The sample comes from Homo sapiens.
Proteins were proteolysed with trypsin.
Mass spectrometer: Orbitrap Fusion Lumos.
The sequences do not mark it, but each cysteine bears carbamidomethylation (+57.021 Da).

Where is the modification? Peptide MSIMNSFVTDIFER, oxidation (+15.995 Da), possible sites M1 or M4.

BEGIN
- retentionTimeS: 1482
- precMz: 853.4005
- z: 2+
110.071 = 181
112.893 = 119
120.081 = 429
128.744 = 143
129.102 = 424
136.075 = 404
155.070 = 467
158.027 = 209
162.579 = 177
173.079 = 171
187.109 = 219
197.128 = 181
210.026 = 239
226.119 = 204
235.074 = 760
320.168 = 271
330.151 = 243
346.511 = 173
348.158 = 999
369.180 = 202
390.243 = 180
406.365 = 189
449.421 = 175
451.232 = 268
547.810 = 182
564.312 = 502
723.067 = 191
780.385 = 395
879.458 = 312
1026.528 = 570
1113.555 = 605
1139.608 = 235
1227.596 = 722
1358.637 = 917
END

Judged by b2 at 235.074, b3 at 348.158 and y11 at 1358.637, the fit is to M1 and not to M4. The modification resides on M1; written in full, M(ox)SIMNSFVTDIFER.

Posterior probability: 99%
Assignments:
| m/z | ion |
|---|---|
| 451.232 | y3 |
| 564.312 | y4 |
| 780.385 | y6 |
| 879.458 | y7 |
| 1026.528 | y8 |
| 1113.555 | y9 |
| 1227.596 | y10 |
| 1358.637 | y11 |
| 235.074 | b2 |
| 348.158 | b3 |
| 330.151 | b3-H2O |
| 120.081 | immonium F |